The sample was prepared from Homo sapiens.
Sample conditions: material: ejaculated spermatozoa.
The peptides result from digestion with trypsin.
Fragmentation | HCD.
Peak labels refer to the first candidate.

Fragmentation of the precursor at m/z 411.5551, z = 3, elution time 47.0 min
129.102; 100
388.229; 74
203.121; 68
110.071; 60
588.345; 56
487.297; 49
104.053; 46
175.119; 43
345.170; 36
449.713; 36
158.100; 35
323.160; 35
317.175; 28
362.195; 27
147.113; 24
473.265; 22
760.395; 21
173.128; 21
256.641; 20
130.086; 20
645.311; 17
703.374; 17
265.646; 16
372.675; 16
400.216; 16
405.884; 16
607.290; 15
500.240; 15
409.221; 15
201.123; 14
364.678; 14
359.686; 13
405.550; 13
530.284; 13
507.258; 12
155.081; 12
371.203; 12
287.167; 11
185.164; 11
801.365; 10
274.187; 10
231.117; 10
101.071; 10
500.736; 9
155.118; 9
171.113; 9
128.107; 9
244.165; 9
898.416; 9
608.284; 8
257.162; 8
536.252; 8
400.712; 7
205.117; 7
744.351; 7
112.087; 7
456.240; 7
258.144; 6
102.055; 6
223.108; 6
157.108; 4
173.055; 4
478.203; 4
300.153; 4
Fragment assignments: [(388.23, "y3"), (588.35, "y5"), (487.30, "y4"), (104.05, "imm(M)"), (175.12, "y1"), (345.17, "b3"), (323.16, "b6^2+"), (317.18, "a3"), (473.27, "b4"), (760.40, "y7"), (173.13, "internal-TV-CO"), (256.64, "b5-H2O^2+"), (645.31, "b6"), (703.37, "y6"), (265.65, "b5^2+"), (405.88, "prec-H2O^3+ isotope"), (201.12, "internal-TV"), (364.68, "b7-H2O^2+"), (405.55, "prec-H2O^3+"), (530.28, "b5"), (371.20, "y3-NH3"), (274.19, "y2"), (257.16, "y2-NH3"), (112.09, "imm(R-NH3)"), (456.24, "b4-NH3"), (157.11, "y1-H2O"), (173.06, "internal-GD")]
Peptide matches:
1) RGMKGDTVNVR [confident, 99%]
Chemical formula: C49H89N19O16S
Explained intensity: 49%
Cleavages seen: 8 of 10
Protein's organism: Homo sapiens
Residues the ladder does not order: R1-M3